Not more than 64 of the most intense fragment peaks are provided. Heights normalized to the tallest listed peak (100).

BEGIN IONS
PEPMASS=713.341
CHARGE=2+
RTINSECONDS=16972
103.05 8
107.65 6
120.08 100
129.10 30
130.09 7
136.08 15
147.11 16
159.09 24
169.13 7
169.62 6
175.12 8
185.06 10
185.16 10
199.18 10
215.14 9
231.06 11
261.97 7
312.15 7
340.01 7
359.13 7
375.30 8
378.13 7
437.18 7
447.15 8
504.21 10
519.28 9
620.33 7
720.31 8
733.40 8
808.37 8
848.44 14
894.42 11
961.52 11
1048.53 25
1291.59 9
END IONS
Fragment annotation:
147.11 y1
519.28 y5
620.33 y6
733.40 y7
848.44 y8
961.52 y9
231.06 b2
378.13 b3
129.10 y1-H2O
130.09 y1-NH3
447.15 b4-H2O
215.14 int LT
120.08 immonium F
Shortlist:
* DDFSLDLTGDISK 99%
Modified residues: none
Matched intensity: 52%
Cleavages seen: 8 of 12
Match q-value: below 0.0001
Protein: Rho GDP-dissociation inhibitor 3 (TRIADDRAFT_63598, B3RMN3)
Location: 77-89
Stretches of unproven order: G9-S12

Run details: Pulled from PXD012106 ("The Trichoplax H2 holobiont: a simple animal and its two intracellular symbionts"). The sample was taken from Trichoplax sp. H2. Sample details: material: whole animals. Digestion of the proteins employed trypsin. Spectra were recorded on Q Exactive using HCD fragmentation.